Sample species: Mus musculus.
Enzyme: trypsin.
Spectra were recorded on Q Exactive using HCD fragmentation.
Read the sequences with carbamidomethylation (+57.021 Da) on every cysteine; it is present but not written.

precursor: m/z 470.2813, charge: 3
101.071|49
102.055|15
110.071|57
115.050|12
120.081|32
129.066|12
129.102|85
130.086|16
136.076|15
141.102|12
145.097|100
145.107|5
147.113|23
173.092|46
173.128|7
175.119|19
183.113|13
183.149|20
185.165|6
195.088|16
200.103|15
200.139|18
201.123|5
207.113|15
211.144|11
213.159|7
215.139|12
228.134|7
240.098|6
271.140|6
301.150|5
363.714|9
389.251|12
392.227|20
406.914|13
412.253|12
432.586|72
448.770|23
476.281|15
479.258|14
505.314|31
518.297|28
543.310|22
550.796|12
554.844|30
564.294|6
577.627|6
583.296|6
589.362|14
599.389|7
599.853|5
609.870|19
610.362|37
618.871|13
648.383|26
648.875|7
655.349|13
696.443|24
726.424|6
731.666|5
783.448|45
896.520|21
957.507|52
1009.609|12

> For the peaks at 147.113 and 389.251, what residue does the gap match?
The peaks are 242.138 apart, matching lysine (K) with a diglycine remnant of ubiquitin with residue mass 242.138.

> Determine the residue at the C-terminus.
Lysine, written K.

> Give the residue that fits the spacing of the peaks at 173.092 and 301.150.
The spacing comes out at 128.058. That corresponds to glutamine (Q), residue mass 128.059.

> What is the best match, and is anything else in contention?
TAQVLIGHISK(gg)K (prob. 99%)

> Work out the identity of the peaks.
* 147.11 = y1
* 389.25 = y2
* 476.28 = y3
* 589.36 = y4
* 726.42 = y5
* 363.71 = y5 2+
* 783.45 = y6
* 392.23 = y6 2+
* 896.52 = y7
* 448.77 = y7 2+
* 1009.61 = y8
* 505.31 = y8 2+
* 554.84 = y9 2+
* 618.87 = y10 2+
* 173.09 = b2
* 301.15 = b3
* 129.10 = y1-H2O
* 130.09 = y1-NH3
* 609.87 = y10-H2O 2+
* 610.36 = y10-NH3 2+
* 145.10 = a2
* 173.13 = int. IS-CO
* 183.11 = int. IS-H2O
* 185.17 = int. VL-CO
* 195.09 = int. GH
* 200.10 = int. AQ
* 200.14 = int. QV-CO
* 201.12 = int. IS
* 213.16 = int. VL
* 228.13 = int. QV
* 412.25 = int. AQVL
* 101.07 = imm(Q)
* 110.07 = imm(H)

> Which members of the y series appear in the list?
y1, y2, y3, y4, y5, y6, y7, y8, y9 and y10.

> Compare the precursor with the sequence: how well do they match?
The expected m/z is 470.2805, making the error +1.6 ppm.